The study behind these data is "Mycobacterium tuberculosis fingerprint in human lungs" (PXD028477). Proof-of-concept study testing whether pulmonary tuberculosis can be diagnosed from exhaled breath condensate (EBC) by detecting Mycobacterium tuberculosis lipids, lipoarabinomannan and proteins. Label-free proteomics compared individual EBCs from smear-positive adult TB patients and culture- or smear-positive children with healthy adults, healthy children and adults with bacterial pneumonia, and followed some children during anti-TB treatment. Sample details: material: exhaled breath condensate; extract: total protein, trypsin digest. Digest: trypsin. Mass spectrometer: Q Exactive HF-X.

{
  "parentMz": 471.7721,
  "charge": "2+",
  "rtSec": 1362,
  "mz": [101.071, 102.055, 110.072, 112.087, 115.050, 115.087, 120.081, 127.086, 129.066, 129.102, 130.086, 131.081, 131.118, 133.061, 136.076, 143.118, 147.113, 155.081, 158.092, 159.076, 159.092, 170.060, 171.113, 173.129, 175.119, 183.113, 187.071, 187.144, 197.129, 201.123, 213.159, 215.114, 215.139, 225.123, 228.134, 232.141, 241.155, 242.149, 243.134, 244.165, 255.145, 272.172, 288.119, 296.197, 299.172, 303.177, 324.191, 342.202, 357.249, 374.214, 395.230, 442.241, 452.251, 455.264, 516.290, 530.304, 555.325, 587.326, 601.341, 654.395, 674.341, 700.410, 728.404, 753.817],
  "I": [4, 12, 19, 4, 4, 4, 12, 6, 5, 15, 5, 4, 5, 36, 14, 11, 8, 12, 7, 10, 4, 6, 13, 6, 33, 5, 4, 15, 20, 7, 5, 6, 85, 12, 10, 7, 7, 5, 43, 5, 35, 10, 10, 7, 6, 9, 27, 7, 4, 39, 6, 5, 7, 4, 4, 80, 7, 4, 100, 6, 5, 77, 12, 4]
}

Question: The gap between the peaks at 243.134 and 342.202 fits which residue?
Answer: Gap of 99.068 observed, consistent with residue mass 99.068 for valine (V).

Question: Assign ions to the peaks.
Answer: 175.119 (y1), 232.141 (y2), 303.177 (y3), 374.214 (y4), 530.304 (y6), 601.341 (y7), 700.410 (y8), 243.134 (b2), 342.202 (b3), 158.092 (y1-NH3), 215.114 (y2-NH3), 225.123 (b2-H2O), 324.191 (b3-H2O), 395.230 (b4-H2O), 452.251 (b5-H2O), 102.055 (a1), 215.139 (a2), 101.071 (int AG-CO), 129.066 (int AG), 143.118 (int VA-CO), 171.113 (int VA), 213.159 (int IV), 228.134 (int VAG), 242.149 (int VAA), 299.172 (int AGVA), 112.087 (Imm-R-NH3)

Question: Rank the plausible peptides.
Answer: EIVAGVAAGR
Match confidence: almost certain, 99%

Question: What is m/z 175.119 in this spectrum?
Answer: The peak at m/z 175.119 is the ion y1, which here means the last residue (R), charge 1+.

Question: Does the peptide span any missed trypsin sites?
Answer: None present.

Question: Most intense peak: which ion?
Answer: m/z 601.341, ion y7, the last 7 residues (AGVAAGR), charge 1+.